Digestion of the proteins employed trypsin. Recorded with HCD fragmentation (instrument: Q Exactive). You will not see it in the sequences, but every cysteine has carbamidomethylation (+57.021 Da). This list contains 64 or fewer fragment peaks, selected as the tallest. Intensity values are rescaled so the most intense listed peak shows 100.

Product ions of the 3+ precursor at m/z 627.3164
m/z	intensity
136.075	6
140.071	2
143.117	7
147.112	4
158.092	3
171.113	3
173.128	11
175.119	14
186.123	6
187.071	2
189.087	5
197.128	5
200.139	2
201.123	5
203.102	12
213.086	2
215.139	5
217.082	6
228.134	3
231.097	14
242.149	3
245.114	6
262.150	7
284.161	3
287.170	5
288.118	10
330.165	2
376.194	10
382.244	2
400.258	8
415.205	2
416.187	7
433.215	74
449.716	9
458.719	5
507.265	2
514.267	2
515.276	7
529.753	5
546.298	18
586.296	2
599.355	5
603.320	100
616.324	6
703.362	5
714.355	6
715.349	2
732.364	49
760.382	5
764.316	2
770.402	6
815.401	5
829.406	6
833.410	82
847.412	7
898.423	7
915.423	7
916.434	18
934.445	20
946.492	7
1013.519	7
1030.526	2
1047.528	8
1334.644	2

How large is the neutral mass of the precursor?
A neutral mass of 1878.927 Da follows from (m/z − 1.00728) × 3.

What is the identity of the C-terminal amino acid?
Arginine, written R.

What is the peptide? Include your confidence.
TGKIDTSGSSITEGIGNSR (high)

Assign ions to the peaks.
603.320: y6; 833.410: y8; 433.215: y4; 732.364: y7; 934.445: b10; 546.298: y5; 916.434: b10-H2O; 175.119: y1; 231.097: internal-TE; 203.102: internal-TE-CO; 173.128: internal-SI-CO; 288.118: internal-TEG; 376.194: y3; 400.258: b4; 1047.528: b11; 515.276: b5; 416.187: y4-NH3; 847.412: b9; 946.492: y9; 262.150: y2; 143.117: internal-GI-CO; 616.324: b6; 714.355: y7-H2O; 217.082: internal-DT; 186.123: internal-GK; 829.406: b9-H2O; 815.401: y8-H2O; 201.123: internal-SI; 197.128: internal-IT-H2O; 287.170: b3; 189.087: internal-TS; 703.362: b7; 215.139: internal-IT; 458.719: b10-H2O²⁺; 760.382: b8; 228.134: internal-GIG; 158.092: y1-NH3; 171.113: internal-GI; 382.244: b4-H2O; 1334.644: b14; 586.296: y6-NH3; 187.071: internal-EG; 415.205: y4-H2O; 213.086: internal-TE-H2O; 330.165: internal-IDT

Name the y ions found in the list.
y1, y2, y3, y4, y5, y6, y7, y8 and y9.

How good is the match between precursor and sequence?
With a calculated m/z of 627.3167, the error comes to -0.5 ppm.

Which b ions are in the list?
b3, b4, b5, b6, b7, b8, b9, b10, b11 and b14.

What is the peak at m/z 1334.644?
The peak at m/z 1334.644 is assigned to b14, which represents the first 14 residues (TGKIDTSGSSITEG), charge 1+.